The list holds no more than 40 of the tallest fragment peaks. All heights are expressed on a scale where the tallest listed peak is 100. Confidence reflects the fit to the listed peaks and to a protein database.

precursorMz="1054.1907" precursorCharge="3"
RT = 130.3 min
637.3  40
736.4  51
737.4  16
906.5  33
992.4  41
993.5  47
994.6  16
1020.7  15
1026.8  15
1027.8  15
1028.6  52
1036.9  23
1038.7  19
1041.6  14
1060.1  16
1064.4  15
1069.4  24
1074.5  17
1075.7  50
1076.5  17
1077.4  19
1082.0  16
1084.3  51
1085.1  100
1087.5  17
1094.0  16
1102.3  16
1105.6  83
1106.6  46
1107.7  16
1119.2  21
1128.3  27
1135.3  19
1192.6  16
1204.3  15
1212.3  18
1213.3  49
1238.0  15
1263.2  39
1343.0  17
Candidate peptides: {"[+229.1629]-TGPC[+57.0215]FTVISNQM[+15.9949]C[+57.0215]QGQLSGIVC[+57.0215]TK[+229.1629]": "90%"}
PTMs: a TMT 6/10/11-plex tag on the N-terminus, carbamidomethylation on C4, oxidation on M12, carbamidomethylation on C13, carbamidomethylation on C22 and a TMT 6/10/11-plex tag on K24
Calculated mass: 3159.5591 Da
Precursor error: -2.8 ppm
Share of listed intensity explained: 68%
Backbone bonds with an ion: 9 of 23
Protein: Fibrillin-1 (FBN1, P35555)
Peak labels: y17++ 1085.1 | b8 1105.6 | y16++ 1028.6 | y4 736.4 | b17++ 1084.3 | b17-H2O++ 1075.7 | b20++ 1213.3 | y7 993.5 | y8 1106.6 | b7 992.4 | y3 637.3 | y6 906.5 | b18++ 1128.3 | b18-H2O++ 1119.2 | b22++ 1343.0 | b8-H2O 1087.5 | y4 isotope 737.4 | y7 isotope 994.6 | y8 isotope 1107.7 | b9 1192.6

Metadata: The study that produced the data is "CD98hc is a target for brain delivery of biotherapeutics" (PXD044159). Source organism: Homo sapiens. The protease here was trypsin. Data were collected with CID fragmentation on Orbitrap Fusion. Low-resolution MS/MS; allow 0.5 m/z on fragment masses.